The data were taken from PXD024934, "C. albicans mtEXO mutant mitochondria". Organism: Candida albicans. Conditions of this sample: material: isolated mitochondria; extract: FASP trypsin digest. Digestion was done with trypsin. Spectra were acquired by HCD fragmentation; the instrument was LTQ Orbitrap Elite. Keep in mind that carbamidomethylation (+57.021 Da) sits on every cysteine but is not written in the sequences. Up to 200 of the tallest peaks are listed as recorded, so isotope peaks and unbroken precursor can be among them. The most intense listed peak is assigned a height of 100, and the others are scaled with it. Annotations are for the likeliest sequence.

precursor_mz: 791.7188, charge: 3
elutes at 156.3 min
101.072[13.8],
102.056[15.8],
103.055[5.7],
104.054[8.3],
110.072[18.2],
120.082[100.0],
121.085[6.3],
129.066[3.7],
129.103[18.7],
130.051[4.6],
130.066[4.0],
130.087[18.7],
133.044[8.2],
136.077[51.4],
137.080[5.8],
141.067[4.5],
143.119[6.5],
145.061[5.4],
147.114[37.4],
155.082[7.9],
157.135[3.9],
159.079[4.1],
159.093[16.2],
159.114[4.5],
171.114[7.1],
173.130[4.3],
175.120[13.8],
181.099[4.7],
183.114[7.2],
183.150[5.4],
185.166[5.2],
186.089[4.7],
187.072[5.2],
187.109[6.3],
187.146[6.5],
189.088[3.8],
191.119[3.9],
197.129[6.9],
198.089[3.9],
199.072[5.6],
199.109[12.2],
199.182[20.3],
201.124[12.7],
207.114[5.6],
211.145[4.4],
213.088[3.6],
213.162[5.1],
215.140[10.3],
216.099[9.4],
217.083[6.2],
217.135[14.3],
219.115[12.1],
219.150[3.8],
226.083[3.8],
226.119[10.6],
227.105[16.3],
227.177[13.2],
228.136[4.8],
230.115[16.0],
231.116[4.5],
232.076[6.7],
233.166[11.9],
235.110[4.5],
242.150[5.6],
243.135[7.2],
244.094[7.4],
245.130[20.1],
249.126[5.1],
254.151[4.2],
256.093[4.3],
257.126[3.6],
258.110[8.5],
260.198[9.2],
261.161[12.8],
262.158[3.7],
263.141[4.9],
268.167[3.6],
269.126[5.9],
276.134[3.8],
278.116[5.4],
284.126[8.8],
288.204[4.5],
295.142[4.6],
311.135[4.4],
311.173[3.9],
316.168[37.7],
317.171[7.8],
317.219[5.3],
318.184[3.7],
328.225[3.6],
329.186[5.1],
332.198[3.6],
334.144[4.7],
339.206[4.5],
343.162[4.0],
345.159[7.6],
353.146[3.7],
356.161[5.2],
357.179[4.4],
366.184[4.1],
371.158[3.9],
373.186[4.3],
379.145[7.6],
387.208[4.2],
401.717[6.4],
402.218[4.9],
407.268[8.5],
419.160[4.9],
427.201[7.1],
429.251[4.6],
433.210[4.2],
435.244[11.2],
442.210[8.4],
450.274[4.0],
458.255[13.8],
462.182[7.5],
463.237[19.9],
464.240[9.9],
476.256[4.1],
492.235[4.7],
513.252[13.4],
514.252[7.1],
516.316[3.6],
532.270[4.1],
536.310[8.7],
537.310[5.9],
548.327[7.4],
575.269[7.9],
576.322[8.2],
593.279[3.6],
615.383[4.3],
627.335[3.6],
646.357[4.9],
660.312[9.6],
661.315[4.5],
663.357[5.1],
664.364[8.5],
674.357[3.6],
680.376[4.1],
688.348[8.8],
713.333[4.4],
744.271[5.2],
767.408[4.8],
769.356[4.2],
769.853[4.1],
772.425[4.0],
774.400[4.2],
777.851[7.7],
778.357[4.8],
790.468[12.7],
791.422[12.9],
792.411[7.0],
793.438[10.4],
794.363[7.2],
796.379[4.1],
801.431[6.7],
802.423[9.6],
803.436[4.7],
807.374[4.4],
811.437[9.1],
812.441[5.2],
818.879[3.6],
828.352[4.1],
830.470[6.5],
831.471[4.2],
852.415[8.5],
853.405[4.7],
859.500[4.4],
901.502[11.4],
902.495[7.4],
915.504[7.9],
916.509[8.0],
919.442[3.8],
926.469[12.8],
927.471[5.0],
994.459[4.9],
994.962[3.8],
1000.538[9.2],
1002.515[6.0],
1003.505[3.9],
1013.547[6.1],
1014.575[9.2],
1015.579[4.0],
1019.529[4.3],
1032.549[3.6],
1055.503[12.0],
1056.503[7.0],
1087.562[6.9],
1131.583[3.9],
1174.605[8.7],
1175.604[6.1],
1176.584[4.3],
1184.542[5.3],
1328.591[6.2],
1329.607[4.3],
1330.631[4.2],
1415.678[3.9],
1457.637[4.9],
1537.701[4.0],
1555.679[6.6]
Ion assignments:
y1 +K	147.114
y2 +L	260.198
y3 +F	407.268
y4 +E	536.310
y5 +Q	664.364
y6 +F	811.437
y7 +D	926.469
y8 +E	1055.503
y9 +E	1184.542
y11 +GS	1328.591
y12 +E	1457.637
y13^2 +P	777.851
b2 +IL	227.177
b3 +C	387.208
b8	916.509
y1-H2O	129.103
y1-NH3	130.087
y5-H2O	646.357
y6-H2O	793.438
y13-NH3	1537.701
y13-NH3^2	769.356
b6-H2O	688.348
b7-H2O	801.431
a2	199.182
internal-PEG	284.126
internal-LCA	345.159
internal-PEGS	371.158
internal-CAF	379.145
imm(Q)	101.072
imm(E)	102.056
imm(F)	120.082
imm(C(cam))	133.044
imm(F)+i	121.085
y4+i	537.310
y13-NH3^2+i	769.853
y13^2+i	778.357
y6+i	812.441
y7+i	927.471
y8+i	1056.503
Peptide matches:
1) ILCAFTLPEGSEEDFQEFLK: 99%
Formula: C108H161N23O35S
Theoretical neutral mass: 2372.1246 Da
Matched intensity: 29%
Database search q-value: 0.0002
From protein: Threonine dehydratase (ILV1, Q59P56)
Position in protein: 529-548
Species: Candida albicans
Observed mass: 2372.135 Da
Order taken from the database: A4-L7, G10-S11